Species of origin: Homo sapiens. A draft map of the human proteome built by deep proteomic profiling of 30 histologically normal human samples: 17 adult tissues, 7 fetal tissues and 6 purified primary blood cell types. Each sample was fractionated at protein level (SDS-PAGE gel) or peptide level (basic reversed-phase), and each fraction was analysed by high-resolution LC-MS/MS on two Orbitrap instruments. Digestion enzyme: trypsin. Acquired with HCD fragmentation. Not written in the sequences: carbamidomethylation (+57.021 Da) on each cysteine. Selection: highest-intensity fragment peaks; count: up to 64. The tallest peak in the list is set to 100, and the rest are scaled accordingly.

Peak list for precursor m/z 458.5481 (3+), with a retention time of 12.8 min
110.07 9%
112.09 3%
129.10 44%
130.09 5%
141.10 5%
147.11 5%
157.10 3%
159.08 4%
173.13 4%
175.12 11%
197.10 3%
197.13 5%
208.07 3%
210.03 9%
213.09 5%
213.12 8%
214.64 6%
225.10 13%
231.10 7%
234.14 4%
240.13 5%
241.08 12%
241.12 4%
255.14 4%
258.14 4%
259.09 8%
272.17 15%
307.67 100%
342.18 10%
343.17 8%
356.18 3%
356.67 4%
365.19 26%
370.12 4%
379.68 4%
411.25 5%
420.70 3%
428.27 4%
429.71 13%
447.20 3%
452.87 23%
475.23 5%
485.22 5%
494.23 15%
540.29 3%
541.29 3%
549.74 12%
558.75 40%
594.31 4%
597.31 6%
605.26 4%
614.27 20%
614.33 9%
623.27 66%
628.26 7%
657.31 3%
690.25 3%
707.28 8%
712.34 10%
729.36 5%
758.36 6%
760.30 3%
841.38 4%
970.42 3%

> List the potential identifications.
* KEEEEN[+0.9840]GERPR | confident, 99%

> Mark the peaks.
112.09	R-NH3 immonium
175.12	y1
214.64	y3++
231.10	internal EE-CO
240.13	b2-H2O
241.08	internal EE-H2O
241.12	b2-NH3
255.14	y2-NH3
258.14	b2
259.09	internal EE
272.17	y2
307.67	y5++
343.17	internal GER
356.18	y6-H2O++
356.67	y6-NH3++
365.19	y6++
411.25	y3-NH3
420.70	y7-H2O++
428.27	y3
429.71	y7++
452.87	precursor-NH3+++
485.22	y8-H2O++
494.23	y8++
540.29	y4-NH3
549.74	y9-H2O++
558.75	y9++
597.31	y5-NH3
614.27	y10-H2O++
614.33	y5
623.27	y10++
712.34	y6-NH3
729.36	y6
760.30	b6
841.38	y7-NH3
970.42	y8-NH3

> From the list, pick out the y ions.
y1, y2, y3, y5, y6, y7, y8, y9 and y10.